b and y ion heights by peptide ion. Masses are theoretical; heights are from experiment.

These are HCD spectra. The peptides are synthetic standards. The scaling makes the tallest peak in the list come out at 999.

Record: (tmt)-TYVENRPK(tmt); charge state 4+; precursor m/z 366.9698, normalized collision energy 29
237.168,30 y2 2+; 315.218,10 y3 2+; 372.240,400 y4 2+; 376.276,40 y1; 436.761,709 y5 2+; 473.328,200 y2; 486.295,999 y6 2+; 494.281,430 b2

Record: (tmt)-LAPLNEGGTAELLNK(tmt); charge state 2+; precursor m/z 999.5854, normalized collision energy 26
343.254,360 b1; 376.276,180 y1; 414.291,999 b2; 490.319,210 y2; 511.344,20 b3; 603.403,110 y3; 624.428,100 b4; 716.487,130 y4; 738.471,80 b5; 792.943,270 y13 2+;
828.462,260 y14 2+; 845.529,80 y5; 867.514,200 b6; 916.567,80 y6; 924.535,40 b7; 981.557,60 b8; 1017.614,40 y7; 1074.636,50 y8; 1082.604,30 b9; 1131.657,240 y9;
1153.641,50 b10; 1260.700,70 y10; 1282.684,100 b11; 1374.743,90 y11; 1395.768,70 b12; 1487.827,20 y12; 1508.852,80 b13; 1584.879,579 y13; 1622.895,50 b14; 1655.917,150 y14

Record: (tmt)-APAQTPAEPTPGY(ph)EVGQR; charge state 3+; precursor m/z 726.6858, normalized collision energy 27
175.119,60 y1; 301.207,60 b1; 360.199,60 y3; 469.297,50 b3; 493.211,999 y8 2+; 543.734,50 y9 2+; 592.261,589 y10 2+; 597.356,170 b4; 656.782,60 y11 2+; 698.403,699 b5;
740.827,270 y13 2+; 866.493,130 b7; 890.899,50 y16 2+; 985.414,400 y8; 995.536,519 b8; 1086.462,60 y9; 1183.514,430 y10; 1193.636,120 b10; 1480.647,40 y13

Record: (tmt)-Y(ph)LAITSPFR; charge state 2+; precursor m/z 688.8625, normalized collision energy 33
175.119,999 y1; 322.187,50 y2; 419.240,659 y3; 473.200,480 b1; 506.272,549 y4; 586.284,270 b2; 607.320,659 y5; 657.321,669 b3; 720.404,230 y6; 770.405,749 b4;
791.441,240 y7; 871.453,230 b5; 904.525,240 y8; 958.485,160 b6; 1202.606,180 b8

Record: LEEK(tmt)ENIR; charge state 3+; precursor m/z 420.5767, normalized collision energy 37
175.119,569 y1; 243.134,160 b2; 266.148,80 y4 2+; 288.203,70 y2; 402.246,200 y3; 444.777,340 y5 2+; 509.298,999 y6 2+; 531.289,150 y4; 573.819,859 y7 2+; 972.520,80 b6

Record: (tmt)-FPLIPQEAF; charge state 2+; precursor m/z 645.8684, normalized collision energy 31
166.086,70 y1; 237.123,40 y2; 377.239,120 b1; 474.291,20 b2; 587.375,300 b3; 591.277,120 y5; 700.460,999 b4; 925.571,60 b6; 1054.613,30 b7

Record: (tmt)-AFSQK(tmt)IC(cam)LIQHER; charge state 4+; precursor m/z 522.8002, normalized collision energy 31
175.119,333 y1; 510.816,999 b5 2+; 567.358,666 b6 2+; 569.279,666 y4; 647.373,666 b7 2+; 682.363,333 y5; 703.915,666 b8 2+

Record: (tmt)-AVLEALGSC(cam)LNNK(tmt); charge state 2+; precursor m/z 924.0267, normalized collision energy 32
301.207,589 b1; 376.276,320 y1; 400.276,729 b2; 490.319,250 y2; 513.360,549 b3; 603.329,20 y9 2+; 604.362,270 y3; 642.402,879 b4; 713.440,829 b5; 717.446,150 y4;
826.524,689 b6; 877.476,240 y5; 883.545,250 b7; 964.508,270 y6; 970.577,140 b8; 1021.530,999 y7; 1130.608,90 b9; 1134.614,440 y8; 1205.651,549 y9; 1243.692,100 b10;
1334.694,370 y10; 1357.735,100 b11; 1447.778,380 y11; 1471.778,80 b12; 1546.846,190 y12

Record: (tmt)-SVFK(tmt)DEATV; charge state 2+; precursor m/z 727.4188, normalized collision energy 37
219.134,40 y2; 317.202,260 b1; 416.271,200 b2; 460.802,90 b4 2+; 518.316,999 b5 2+; 563.339,120 b3; 582.837,719 b6 2+; 618.355,500 b7 2+; 668.879,270 b8 2+; 891.498,90 y6;
1035.624,20 b5; 1038.567,120 y7; 1137.635,90 y8; 1164.667,20 b6